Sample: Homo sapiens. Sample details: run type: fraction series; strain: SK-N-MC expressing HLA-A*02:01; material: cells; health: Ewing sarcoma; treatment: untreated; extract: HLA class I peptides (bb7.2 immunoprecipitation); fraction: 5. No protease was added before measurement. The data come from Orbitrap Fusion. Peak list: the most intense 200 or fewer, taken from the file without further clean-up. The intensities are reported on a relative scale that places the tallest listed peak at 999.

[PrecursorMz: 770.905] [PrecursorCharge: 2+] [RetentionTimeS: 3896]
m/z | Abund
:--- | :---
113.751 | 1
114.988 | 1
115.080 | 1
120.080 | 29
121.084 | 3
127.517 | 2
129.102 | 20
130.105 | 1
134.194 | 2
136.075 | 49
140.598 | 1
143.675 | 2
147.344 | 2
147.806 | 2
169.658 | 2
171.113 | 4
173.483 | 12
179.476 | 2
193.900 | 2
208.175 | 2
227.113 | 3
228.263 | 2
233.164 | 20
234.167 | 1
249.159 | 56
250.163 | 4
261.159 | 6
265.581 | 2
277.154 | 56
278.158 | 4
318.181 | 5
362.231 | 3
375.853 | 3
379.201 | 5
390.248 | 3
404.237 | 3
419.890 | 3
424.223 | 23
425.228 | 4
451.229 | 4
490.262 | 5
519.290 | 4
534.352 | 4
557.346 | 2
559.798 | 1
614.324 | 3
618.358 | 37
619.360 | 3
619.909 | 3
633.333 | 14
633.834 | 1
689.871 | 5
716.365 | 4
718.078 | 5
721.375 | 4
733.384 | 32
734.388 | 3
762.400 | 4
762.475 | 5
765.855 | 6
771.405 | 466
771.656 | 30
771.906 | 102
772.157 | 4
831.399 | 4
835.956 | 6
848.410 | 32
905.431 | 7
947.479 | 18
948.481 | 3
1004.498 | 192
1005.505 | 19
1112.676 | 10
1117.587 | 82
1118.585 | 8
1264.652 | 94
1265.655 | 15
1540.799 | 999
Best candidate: YLFIGVDDKSREV
Reliability: very high, 99%
PTMs: none; Matched intensity: 69%; Bonds covered: 8 of 12; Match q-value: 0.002; Source protein: Schlafen family member 11 (SLFN11, Q7Z7L1); Residues: 245-257; Taxon: Homo sapiens; Residues the ladder does not order: Y1-L2, S10-V13
Interpreted peaks: Imm-F at 120.080 | Imm-F iso1 at 121.084 | Imm-Y at 136.075 | a2 at 249.159 | a2 iso1 at 250.163 | b2 at 277.154 | b2 iso1 at 278.158 | internal FIG at 318.181 | b3 at 424.223 | b3 iso1 at 425.228 | y4 at 490.262 | y5 at 618.358 | y5 iso1 at 619.360 | y6 at 733.384 | y6 iso1 at 734.388 | y7 at 848.410 | y8 at 947.479 | y8 iso1 at 948.481 | y9 at 1004.498 | y9 iso1 at 1005.505 | y10 at 1117.587 | y10 iso1 at 1118.585 | y11 at 1264.652 | y11 iso1 at 1265.655 | precursor at 1540.799